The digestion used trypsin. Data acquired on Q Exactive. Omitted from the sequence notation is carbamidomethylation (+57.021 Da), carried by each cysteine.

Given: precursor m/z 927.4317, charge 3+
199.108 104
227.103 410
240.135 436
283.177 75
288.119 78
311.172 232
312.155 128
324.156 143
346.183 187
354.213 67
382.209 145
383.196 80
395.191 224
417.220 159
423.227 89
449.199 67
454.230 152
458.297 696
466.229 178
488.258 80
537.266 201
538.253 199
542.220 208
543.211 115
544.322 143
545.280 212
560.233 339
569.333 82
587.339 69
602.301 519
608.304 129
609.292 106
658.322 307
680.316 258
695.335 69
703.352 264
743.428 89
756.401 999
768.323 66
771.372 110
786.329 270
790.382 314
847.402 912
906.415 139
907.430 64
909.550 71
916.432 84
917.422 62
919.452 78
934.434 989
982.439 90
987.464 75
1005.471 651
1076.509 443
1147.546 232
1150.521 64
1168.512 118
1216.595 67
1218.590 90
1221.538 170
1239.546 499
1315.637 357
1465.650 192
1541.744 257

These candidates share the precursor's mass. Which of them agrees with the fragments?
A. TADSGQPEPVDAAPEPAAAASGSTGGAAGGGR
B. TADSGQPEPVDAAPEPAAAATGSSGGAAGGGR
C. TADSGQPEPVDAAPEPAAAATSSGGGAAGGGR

Answer: A
Count the b and y ions that match: 24 for A, 21 for B and 21 for C.

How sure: 0.99
Annotation:
- y12, 934.434
- y11, 847.402
- y13, 1005.471
- y8, 602.301
- b13, 1239.546
- y14, 1076.509
- int AAP, 240.135
- int PE, 227.103
- y17, 1315.637
- b6, 560.233
- y10, 790.382
- y17²⁺, 658.322
- b8, 786.329
- y9, 703.352
- y19, 1541.744
- y15, 1147.546
- int PAAA, 311.172
- int APEP, 395.191
- y7, 545.280
- b6-H2O, 542.220
- int PEPAAA, 537.266
- int PEPVD, 538.253
- b15, 1465.650
- y4, 346.183
- int PEPAA, 466.229
- b13-H2O, 1221.538
- y5, 417.220
- int PVDAA, 454.230
- int PAAAA, 382.209
- int PEP, 324.156
- int PVD, 312.155
- b12, 1168.512
- b6-NH3, 543.211
- y19²⁺, 771.372
- int PEPVDA, 609.292
- int PE-CO, 199.108
- b10, 982.439
- y16, 1218.590
- int PEPV, 423.227
- y12-H2O, 916.432
- y6, 488.258
- b3, 288.119
- y13-H2O, 987.464
- b8-H2O, 768.323